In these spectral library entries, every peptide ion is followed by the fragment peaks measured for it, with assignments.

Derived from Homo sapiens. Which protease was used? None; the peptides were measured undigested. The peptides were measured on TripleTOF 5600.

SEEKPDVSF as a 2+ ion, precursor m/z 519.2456
Ion at 84.051, int. 24
Ion at 86.098, int. 15
Ion at 120.082, int. 12 <imm(F)>
Ion at 129.107, int. 23
Ion at 154.050, int. 20
Ion at 166.089, int. 85 <y1>
Ion at 183.134, int. 12
Ion at 189.087, int. 22 <a2>
Ion at 195.084, int. 12
Ion at 203.098, int. 12
Ion at 207.113, int. 16
Ion at 213.088, int. 37
Ion at 217.084, int. 45 <b2>
Ion at 235.106, int. 21 <y2-18>
Ion at 243.155, int. 14
Ion at 253.120, int. 42 <y2>
Ion at 258.146, int. 13
Ion at 260.214, int. 13
Ion at 272.122, int. 13
Ion at 281.116, int. 17
Ion at 312.150, int. 39
Ion at 341.144, int. 18
Ion at 399.202, int. 17
Ion at 440.254, int. 19 <int(KPDV)>
Ion at 459.223, int. 14
Ion at 461.180, int. 19
Ion at 474.216, int. 29 <b4>
Ion at 487.222, int. 12
Ion at 491.246, int. 18
Ion at 508.280, int. 12
Ion at 527.274, int. 13
Ion at 543.217, int. 10
Ion at 551.292, int. 10
Ion at 564.274, int. 10 <y5>
Ion at 567.248, int. 15
Ion at 569.283, int. 20
Ion at 597.287, int. 10
Ion at 609.267, int. 10
Ion at 629.279, int. 10
Ion at 638.315, int. 10
Ion at 642.358, int. 10
Ion at 680.320, int. 15
Ion at 686.276, int. 11
Ion at 691.281, int. 11
Ion at 723.362, int. 11
Ion at 757.375, int. 33 <a7>
Ion at 761.382, int. 11
Ion at 765.356, int. 21
Ion at 767.420, int. 17
Ion at 778.365, int. 72
Ion at 785.365, int. 100 <b7>
Ion at 800.309, int. 16
Ion at 803.405, int. 17 <y7-18>
Ion at 821.411, int. 45 <y7>
Ion at 824.331, int. 11
Ion at 826.418, int. 28
Ion at 837.497, int. 23
Ion at 854.383, int. 34 <b8-18>
Ion at 872.394, int. 86 <b8>
Ion at 925.469, int. 18
Ion at 1001.462, int. 21
Ion at 1019.493, int. 54
Ion at 1037.423, int. 50
Ion at 1394.770, int. 13
How sure: 0.98

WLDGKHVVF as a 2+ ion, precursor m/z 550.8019
Ion at 72.083, int. 18 <imm(V)>
Ion at 86.097, int. 6 <imm(L/I)>
Ion at 110.072, int. 7 <imm(H)>
Ion at 132.078, int. 9
Ion at 159.090, int. 43 <imm(W)>
Ion at 159.101, int. 8
Ion at 170.059, int. 12
Ion at 200.145, int. 15
Ion at 231.123, int. 26
Ion at 231.133, int. 5
Ion at 237.132, int. 10
Ion at 255.148, int. 23
Ion at 259.122, int. 6
Ion at 265.152, int. 11 <y2>
Ion at 265.160, int. 8
Ion at 272.176, int. 33 <a2>
Ion at 300.169, int. 8 <b2>
Ion at 373.165, int. 8
Ion at 396.218, int. 5
Ion at 420.199, int. 21
Ion at 422.251, int. 8 <int(GKHV)>
Ion at 454.259, int. 6
Ion at 501.285, int. 5 <y4>
Ion at 533.276, int. 8
Ion at 533.293, int. 12
Ion at 537.272, int. 11
Ion at 537.285, int. 23
Ion at 537.298, int. 8
Ion at 542.287, int. 18 <precursor-17(2+)>
Ion at 636.337, int. 7
Ion at 636.348, int. 15
Ion at 692.344, int. 5
Ion at 702.348, int. 11
Ion at 719.364, int. 7 <b6-18>
Ion at 720.338, int. 6
Ion at 720.345, int. 5 <b6-17>
Ion at 720.353, int. 14
Ion at 720.367, int. 9
Ion at 791.425, int. 11
Ion at 801.418, int. 15
Ion at 801.428, int. 19 <y7>
Ion at 801.440, int. 6
Ion at 801.458, int. 7
Ion at 808.449, int. 15
Ion at 819.405, int. 9 <b7-17>
Ion at 819.450, int. 17
Ion at 836.439, int. 27 <b7>
Ion at 875.423, int. 7
Ion at 890.490, int. 6
Ion at 907.597, int. 14
Ion at 914.505, int. 10 <y8>
Ion at 918.485, int. 21 <b8-17>
Ion at 918.515, int. 8
Ion at 935.499, int. 27 <b8>
Ion at 935.525, int. 19
Ion at 935.542, int. 8
Ion at 953.520, int. 5
Ion at 1055.612, int. 5
Ion at 1082.578, int. 10
Ion at 1083.542, int. 12
Ion at 1100.584, int. 100 <precursor>
Ion at 1100.622, int. 17
Ion at 1100.642, int. 7
Ion at 1100.670, int. 9
How sure: 0.99

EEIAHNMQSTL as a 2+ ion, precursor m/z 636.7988
Ion at 74.063, int. 32
Ion at 167.086, int. 17
Ion at 171.083, int. 18
Ion at 171.193, int. 33
Ion at 187.138, int. 11
Ion at 189.096, int. 23
Ion at 209.102, int. 12 <int(AH)>
Ion at 215.138, int. 19 <y2-18>
Ion at 231.099, int. 31 <a2>
Ion at 233.150, int. 31 <y2>
Ion at 241.086, int. 32 <b2-18>
Ion at 252.105, int. 18
Ion at 259.094, int. 32 <b2>
Ion at 284.165, int. 42
Ion at 302.178, int. 12
Ion at 323.143, int. 20
Ion at 333.139, int. 13
Ion at 354.178, int. 17
Ion at 383.149, int. 17 <int(HNM)>
Ion at 404.182, int. 27 <b7-18(2+)>
Ion at 444.174, int. 13
Ion at 448.246, int. 13 <y4>
Ion at 463.219, int. 11
Ion at 468.199, int. 14 <b8-18(2+)>
Ion at 471.207, int. 18
Ion at 494.203, int. 14
Ion at 509.164, int. 12
Ion at 511.723, int. 28 <b9-18(2+)>
Ion at 534.260, int. 14
Ion at 544.738, int. 14
Ion at 552.276, int. 31 <a5>
Ion at 562.255, int. 38 <b5-18>
Ion at 580.280, int. 39 <b5>
Ion at 582.255, int. 19
Ion at 643.378, int. 15
Ion at 648.325, int. 22
Ion at 651.259, int. 30
Ion at 666.299, int. 25
Ion at 669.286, int. 14
Ion at 676.300, int. 100 <b6-18>
Ion at 693.275, int. 14
Ion at 694.324, int. 35 <b6>
Ion at 764.378, int. 16
Ion at 807.351, int. 54 <b7-18>
Ion at 815.582, int. 11
Ion at 825.346, int. 71 <b7>
Ion at 832.647, int. 16
Ion at 842.361, int. 16
Ion at 852.377, int. 11
Ion at 885.375, int. 28
Ion at 901.454, int. 17
Ion at 918.371, int. 11
Ion at 935.386, int. 17 <b8-18>
Ion at 942.441, int. 23
Ion at 953.397, int. 46 <b8>
Ion at 978.483, int. 12
Ion at 994.450, int. 12
Ion at 995.346, int. 18
Ion at 1004.407, int. 59
Ion at 1014.497, int. 18 <y9>
Ion at 1022.439, int. 60 <b9-18>
Ion at 1040.439, int. 42 <b9>
Ion at 1105.493, int. 31
Ion at 1218.572, int. 52
How sure: 0.99